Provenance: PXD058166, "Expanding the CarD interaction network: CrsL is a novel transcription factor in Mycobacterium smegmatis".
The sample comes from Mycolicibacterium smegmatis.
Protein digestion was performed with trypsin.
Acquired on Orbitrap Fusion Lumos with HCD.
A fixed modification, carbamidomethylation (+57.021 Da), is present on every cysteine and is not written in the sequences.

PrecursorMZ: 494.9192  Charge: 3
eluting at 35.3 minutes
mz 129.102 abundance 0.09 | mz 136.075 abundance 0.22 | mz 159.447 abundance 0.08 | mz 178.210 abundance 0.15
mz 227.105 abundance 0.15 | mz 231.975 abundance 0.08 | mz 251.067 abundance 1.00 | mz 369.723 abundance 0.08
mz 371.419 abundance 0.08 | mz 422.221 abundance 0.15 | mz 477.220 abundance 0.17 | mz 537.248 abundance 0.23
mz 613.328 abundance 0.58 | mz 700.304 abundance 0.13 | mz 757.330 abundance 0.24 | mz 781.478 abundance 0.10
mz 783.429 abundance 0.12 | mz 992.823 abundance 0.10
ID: DRILDIGYDSSTK (0.90)
Monoisotopic mass: 1481.7362 Da
Precursor error: -0.3 ppm
Intensity explained: 47%
Bond coverage: 5 of 12
Species: Mycolicibacterium smegmatis
Ions assigned:
y4: 422.221
y5: 537.248
y6: 700.304
y7: 757.330
b5: 613.328
b7: 783.429
y1-H2O: 129.102
Y immonium: 136.075